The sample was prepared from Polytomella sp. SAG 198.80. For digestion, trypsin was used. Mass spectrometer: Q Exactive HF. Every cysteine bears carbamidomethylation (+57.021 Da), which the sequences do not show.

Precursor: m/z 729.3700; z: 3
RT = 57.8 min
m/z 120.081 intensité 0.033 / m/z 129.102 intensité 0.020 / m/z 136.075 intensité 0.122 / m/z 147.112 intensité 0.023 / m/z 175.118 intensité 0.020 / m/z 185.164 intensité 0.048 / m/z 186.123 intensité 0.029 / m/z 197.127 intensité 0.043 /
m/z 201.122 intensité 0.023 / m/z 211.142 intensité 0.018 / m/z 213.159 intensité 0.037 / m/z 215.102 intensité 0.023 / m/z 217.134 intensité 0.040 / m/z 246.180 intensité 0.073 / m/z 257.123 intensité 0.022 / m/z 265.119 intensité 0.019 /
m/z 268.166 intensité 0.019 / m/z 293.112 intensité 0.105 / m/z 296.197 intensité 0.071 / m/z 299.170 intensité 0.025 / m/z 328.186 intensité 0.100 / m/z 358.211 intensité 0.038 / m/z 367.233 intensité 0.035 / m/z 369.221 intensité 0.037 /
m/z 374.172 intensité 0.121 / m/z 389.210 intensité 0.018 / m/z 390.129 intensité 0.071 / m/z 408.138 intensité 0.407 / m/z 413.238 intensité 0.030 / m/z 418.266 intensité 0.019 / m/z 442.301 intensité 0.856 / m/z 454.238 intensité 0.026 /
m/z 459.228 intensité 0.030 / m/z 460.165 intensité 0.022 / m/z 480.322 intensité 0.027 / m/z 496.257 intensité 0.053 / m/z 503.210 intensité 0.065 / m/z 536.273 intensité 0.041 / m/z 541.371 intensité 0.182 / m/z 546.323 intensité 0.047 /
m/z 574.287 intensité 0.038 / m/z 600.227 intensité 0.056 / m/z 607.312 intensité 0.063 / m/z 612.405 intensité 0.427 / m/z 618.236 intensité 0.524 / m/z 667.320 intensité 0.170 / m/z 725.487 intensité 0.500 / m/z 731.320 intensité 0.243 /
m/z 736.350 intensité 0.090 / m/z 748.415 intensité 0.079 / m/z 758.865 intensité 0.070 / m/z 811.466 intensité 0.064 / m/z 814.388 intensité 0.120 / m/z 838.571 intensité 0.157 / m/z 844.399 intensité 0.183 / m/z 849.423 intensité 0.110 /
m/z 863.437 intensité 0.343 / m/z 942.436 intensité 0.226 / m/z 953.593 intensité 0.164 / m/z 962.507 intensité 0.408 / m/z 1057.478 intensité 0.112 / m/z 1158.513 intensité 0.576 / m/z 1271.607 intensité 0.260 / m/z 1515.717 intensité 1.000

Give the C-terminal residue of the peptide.
Arginine [R].

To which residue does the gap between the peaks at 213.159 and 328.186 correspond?
Spacing 115.027 -> aspartate (D), residue mass 115.027.

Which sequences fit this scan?
VLDVMLPFLTDQFGNPHSR, probability 0.99

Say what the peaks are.
y13: 1515.717
y10: 1158.513
y11: 1271.607
y8: 942.436
y6: 667.320
y7: 814.388
y9: 1057.478
b3: 328.186
y4: 496.257
a2: 185.164
LPF internal: 358.211
b2: 213.159
immonium F: 120.081
y1: 175.118

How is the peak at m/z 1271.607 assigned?
Ion: y11. m/z: 1271.607. Corresponds to the last 11 residues (LTDQFGNPHSR), charge 1+.

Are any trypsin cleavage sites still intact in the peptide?
Missed cleavages: none.

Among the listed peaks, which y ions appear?
y1, y4, y6, y7, y8, y9, y10, y11 and y13.

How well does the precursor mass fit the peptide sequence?
Theoretical m/z = 729.3736, thus error = -5.0 ppm.